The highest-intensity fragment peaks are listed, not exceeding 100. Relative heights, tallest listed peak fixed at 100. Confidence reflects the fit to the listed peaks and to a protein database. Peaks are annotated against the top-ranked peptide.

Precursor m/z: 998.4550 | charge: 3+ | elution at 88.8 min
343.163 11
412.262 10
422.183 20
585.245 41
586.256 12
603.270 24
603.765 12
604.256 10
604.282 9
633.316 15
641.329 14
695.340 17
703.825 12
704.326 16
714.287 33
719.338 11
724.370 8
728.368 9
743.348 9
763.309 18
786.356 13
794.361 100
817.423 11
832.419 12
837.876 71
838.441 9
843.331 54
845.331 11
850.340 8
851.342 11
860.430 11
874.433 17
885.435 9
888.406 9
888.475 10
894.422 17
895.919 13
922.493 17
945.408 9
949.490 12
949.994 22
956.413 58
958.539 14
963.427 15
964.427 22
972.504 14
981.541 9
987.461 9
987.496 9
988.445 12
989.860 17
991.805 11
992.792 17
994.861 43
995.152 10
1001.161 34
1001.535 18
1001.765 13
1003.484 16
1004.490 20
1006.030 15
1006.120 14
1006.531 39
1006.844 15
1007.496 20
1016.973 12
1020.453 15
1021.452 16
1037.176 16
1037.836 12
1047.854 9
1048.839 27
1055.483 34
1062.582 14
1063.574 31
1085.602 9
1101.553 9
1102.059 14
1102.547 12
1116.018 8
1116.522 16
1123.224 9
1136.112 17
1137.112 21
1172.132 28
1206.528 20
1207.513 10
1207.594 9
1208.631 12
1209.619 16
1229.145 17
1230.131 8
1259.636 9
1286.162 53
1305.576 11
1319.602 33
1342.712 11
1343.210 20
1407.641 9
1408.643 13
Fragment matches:
- y3, 422.18
- y4, 585.25
- y5, 714.29
- y6, 843.33
- y7, 956.41
- y8, 1055.48
- y10, 1305.58
- y13++, 794.36
- y14++, 837.88
- y15++, 894.42
- y16++, 987.46
- y19++, 1116.02
- b3, 343.16
- b5, 603.27
- b6, 763.31
- b7, 850.34
- b8, 963.43
- b9, 1020.45
- b10, 1206.53
- b11, 1319.60
- b5-NH3, 586.26
- b8-H2O, 945.41
- b9 isotope, 1021.45
- y19++ isotope, 1116.52
First choice: LNDPYC(cam)SLGWLSPGQSYVLEEYC(cam)SR
Posterior probability: 0.99
Could also be: none
PTMs: carbamidomethylation on C6 and carbamidomethylation on C23
Calculated monoisotopic mass: 2992.3371 Da
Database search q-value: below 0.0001
Stretches of unproven order: L1-D3, P4-Y5, P13-Q15, S16-Y17, C23-R25

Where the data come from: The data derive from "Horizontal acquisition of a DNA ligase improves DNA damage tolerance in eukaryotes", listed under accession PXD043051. Sample organism: Adineta vaga. Experimental condition: material: whole animal soluble protein extract. Proteins were proteolysed with trypsin. MS/MS acquired on timsTOF Pro.